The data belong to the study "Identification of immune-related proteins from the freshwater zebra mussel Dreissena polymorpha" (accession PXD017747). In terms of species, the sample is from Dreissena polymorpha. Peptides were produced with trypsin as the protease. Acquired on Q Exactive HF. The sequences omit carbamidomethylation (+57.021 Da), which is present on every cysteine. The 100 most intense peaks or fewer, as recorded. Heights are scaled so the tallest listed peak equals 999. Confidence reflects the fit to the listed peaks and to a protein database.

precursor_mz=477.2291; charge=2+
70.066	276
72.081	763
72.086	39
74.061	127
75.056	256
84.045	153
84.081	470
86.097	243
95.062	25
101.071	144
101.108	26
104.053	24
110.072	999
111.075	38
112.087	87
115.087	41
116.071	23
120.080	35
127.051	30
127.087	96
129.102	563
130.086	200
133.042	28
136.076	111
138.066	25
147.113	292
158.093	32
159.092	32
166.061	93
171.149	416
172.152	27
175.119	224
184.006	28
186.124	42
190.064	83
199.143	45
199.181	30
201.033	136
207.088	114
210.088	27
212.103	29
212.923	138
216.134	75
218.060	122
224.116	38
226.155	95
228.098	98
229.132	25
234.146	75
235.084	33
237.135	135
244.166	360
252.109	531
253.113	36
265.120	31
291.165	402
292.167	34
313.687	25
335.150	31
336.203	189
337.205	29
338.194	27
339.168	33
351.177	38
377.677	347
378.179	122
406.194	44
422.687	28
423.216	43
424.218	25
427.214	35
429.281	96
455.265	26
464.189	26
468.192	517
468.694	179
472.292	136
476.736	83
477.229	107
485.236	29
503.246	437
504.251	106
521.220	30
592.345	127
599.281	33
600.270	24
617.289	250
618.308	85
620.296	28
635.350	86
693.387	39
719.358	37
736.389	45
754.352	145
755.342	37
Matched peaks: y1 +K (147.113), y2 +P (244.166), y4 +GK[+43.0058] (472.292), y5 +Y (635.350), b2 +GC (218.060), y1-H2O (129.102), y1-NH3 (130.086), y2-H2O (226.155), y4-NH3 (455.265), a2 (190.064), prec(2+) (477.229), Imm-P (70.066), Imm-T (74.061), Imm-K-NH3 (84.081), Imm-K (101.108), Imm-C(cam) (133.042), Imm-Y (136.076)
Proposed peptide: GCTYGK[+43.0058]PK (70%)
Observed mass: 952.444 Da